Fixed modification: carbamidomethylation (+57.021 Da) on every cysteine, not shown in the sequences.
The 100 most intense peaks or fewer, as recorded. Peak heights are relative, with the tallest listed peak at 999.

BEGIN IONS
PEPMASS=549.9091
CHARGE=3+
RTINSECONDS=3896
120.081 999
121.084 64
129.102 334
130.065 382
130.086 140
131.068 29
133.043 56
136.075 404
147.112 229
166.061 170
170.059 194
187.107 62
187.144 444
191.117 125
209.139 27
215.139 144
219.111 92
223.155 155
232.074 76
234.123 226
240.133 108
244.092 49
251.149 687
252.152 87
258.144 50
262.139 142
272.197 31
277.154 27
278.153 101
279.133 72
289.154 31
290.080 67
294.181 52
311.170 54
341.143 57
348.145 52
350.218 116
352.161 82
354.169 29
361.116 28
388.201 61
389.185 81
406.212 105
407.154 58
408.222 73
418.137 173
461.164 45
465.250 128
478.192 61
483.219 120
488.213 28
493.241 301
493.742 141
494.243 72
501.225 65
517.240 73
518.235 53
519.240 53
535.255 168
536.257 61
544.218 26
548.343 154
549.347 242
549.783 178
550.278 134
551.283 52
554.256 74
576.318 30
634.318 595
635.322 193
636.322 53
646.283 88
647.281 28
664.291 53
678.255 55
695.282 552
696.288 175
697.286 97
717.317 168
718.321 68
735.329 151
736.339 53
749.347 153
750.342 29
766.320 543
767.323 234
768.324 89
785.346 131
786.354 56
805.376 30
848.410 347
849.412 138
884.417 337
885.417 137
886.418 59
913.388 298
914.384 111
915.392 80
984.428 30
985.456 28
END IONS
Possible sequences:
1. EKQDYAFACEQMK [very high]
Modified residues: only the fixed ones; Elemental formula: C70H106N18O24S2; Calculated mass: 1646.7069 Da; Cleavages seen: 10 of 12; Protein match: Leukocyte receptor cluster member 8 (LENG8, Q96PV6); Location: 592-604; Taxon: Homo sapiens; Neutral mass: 1646.705 Da; Stretches of unproven order: E1-K2, Q3-D4
Explained peaks: immonium F 120.081, immonium F isotope 121.084, y1-18 129.102, y1-17 130.086, immonium C(cam) 133.043, immonium Y 136.075, y1 147.112, b2-18 240.133, b2 258.144, y2 278.153, y5^2 348.145, internal-ACE 361.116, y3-18 388.201, y3-17 389.185, y3 406.212, internal-QDY 407.154, internal-CEQ 418.137, internal-QDYA 478.192, b4-18 483.219, b4 501.225, y4-18 517.240, y4 535.255, y4 isotope 536.257, b5-18 646.283, b5-18 isotope 647.281, b5 664.291, y5-17 678.255, y5 695.282, y5 isotope 696.288, y5 2nd isotope 697.286, b6-18 717.317, b6-18 isotope 718.321, b6 735.329, y6 766.320, y6 isotope 767.323, y6 2nd isotope 768.324, y7 913.388, y7 isotope 914.384, y7 2nd isotope 915.392, y8 984.428

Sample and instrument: Biological source: Homo sapiens. Conditions of this sample: strain: K562; treatment: none (nuclear proteome); extract: nuclear extract, FASP digest; method: label-free, SAX fractionation; fraction: SAX pH 8. Digestion protease: trypsin. MS2 fragmentation method: HCD.